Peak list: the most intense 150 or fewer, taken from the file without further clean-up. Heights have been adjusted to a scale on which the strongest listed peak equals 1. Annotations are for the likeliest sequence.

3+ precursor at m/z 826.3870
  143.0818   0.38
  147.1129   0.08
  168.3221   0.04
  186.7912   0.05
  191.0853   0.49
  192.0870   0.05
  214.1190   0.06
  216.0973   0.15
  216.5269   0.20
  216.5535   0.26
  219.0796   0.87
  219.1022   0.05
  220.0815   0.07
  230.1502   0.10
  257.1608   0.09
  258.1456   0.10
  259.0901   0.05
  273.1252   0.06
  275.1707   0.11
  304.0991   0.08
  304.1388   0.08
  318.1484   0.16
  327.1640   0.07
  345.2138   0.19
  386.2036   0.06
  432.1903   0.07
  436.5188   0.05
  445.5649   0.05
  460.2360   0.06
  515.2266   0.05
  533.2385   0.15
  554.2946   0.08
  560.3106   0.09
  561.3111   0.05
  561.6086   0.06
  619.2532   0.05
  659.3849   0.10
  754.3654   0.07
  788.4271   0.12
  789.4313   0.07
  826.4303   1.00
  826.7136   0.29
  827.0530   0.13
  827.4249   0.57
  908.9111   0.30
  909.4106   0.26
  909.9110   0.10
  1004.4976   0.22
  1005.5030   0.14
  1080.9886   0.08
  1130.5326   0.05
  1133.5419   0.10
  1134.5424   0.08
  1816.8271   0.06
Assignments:
* 219.0796 = b2
* 191.0853 = a2
* 908.9111 = y15++
* 909.4106 = y15++ isotope
* 1004.4976 = y8
* 318.1484 = b3
* 216.0973 = NT internal
* 533.2385 = b5
* 1005.5030 = y8 isotope
* 788.4271 = y6
* 275.1707 = y2
* 909.9110 = y15++ 2nd isotope
* 1133.5419 = y9
* 230.1502 = TK internal
* 258.1456 = y2-NH3
* 659.3849 = y5
* 560.3106 = y4
* 257.1608 = y2-H2O
* 1134.5424 = y9 isotope
* 147.1129 = y1
* 220.0815 = b2 isotope
* 789.4313 = y6 isotope
* 432.1903 = b4
* 1816.8271 = y15
* 214.1190 = VN internal
* 386.2036 = y3-H2O
* 192.0870 = a2 isotope
* 561.3111 = y4 isotope
* 259.0901 = EE internal
* 515.2266 = b5-H2O
First choice: SMVNTKPEQAEEESEEVREQK
ID confidence: 99%
Molecular formula: C100H165N29O42S; Calculated monoisotopic mass: 2476.1388 Da; Intensity explained: 52%; Protein: Hsp90 co-chaperone Cdc37 (CDC37, Q5EAC6); Taxon: Bos taurus; Stretches of unproven order: S1-M2, P7-E12, S14-E15, R18-E19

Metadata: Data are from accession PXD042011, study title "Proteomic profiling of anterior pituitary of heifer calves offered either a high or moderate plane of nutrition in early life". Species sampled: Bos taurus. Experimental condition: material: anterior pituitary; time: 21 weeks of age. Protease for the digest: trypsin. Peptides were fragmented with HCD and the spectra were recorded on Q Exactive HF.